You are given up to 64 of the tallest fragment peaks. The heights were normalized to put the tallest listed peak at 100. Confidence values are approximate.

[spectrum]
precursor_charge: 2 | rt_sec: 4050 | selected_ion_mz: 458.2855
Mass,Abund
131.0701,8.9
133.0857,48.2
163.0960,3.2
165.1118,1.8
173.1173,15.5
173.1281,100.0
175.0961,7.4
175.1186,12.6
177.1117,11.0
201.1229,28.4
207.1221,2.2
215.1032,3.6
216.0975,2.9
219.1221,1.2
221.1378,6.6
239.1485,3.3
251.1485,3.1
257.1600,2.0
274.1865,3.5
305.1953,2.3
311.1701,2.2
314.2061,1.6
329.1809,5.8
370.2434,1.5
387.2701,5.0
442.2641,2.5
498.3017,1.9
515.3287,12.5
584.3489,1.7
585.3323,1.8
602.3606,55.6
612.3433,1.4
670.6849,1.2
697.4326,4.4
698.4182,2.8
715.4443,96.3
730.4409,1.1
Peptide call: SILSQLVR
Estimated confidence: confident
Modified residues: none; Calculated monoisotopic mass: 914.5549 Da; Precursor error: +1.7 ppm; Explained intensity: 74%; Cleavages seen: 6 of 7; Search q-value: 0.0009; Measured neutral mass: 914.556 Da; Residues the ladder does not order: S1-I2
Fragment matches: 175.1186 y1; 274.1865 y2; 387.2701 y3; 515.3287 y4; 602.3606 y5; 715.4443 y6; 201.1229 b2; 314.2061 b3; 257.1600 y2-NH3; 370.2434 y3-NH3; 498.3017 y4-NH3; 584.3489 y5-H2O; 585.3323 y5-NH3; 697.4326 y6-H2O; 698.4182 y6-NH3; 173.1281 a2; 216.0975 SQ internal; 311.1701 LSQ-H2O internal; 329.1809 LSQ internal; 442.2641 ILSQ internal

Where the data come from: The proteins were cleaved with trypsin. Mass spectrometer used: Q Exactive.